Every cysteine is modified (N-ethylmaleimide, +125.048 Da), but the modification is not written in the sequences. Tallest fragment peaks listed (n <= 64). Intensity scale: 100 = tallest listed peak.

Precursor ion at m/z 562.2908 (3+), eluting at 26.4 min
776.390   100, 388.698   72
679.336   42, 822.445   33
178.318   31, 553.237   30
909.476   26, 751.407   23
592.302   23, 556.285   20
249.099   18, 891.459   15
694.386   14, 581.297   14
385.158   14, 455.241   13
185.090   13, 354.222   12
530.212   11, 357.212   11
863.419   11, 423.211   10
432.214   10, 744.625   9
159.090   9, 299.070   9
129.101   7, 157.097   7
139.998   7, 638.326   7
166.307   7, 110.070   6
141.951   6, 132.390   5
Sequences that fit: {"LAHSATLGASPSSTTAGR": "good"}
Calculated mass: 1683.8540 Da
Precursor error: -2.0 ppm
From protein: R3H-associated N-terminal domain-containing protein (FGENESH: predicted gene_11.3, A0A0K3CR13)
Location: 32-49
Species: Rhodotorula toruloides
Observed mass: 1683.851 Da
Peak annotations: 776.390 -> y8, 388.698 -> y8^2+, 679.336 -> y7, 822.445 -> b9, 909.476 -> b10, 751.407 -> b8, 592.302 -> y6, 556.285 -> precursor-18^3+, 891.459 -> b10-18, 694.386 -> b7, 581.297 -> b6, 455.241 -> b10^2+, 185.090 -> int. SP, 863.419 -> y9, 423.211 -> y9-18^2+, 432.214 -> y9^2+, 157.097 -> int. SP-28, 110.070 -> imm(H)

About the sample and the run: Species in the dataset: Yarrowia lipolytica and Rhodotorula toruloides. Sample conditions: strain: IFO0880; material: cells; method: label-free data-dependent acquisition, Orbitrap Fusion Lumos. Enzyme used for proteolysis: trypsin. Peptides were fragmented with HCD.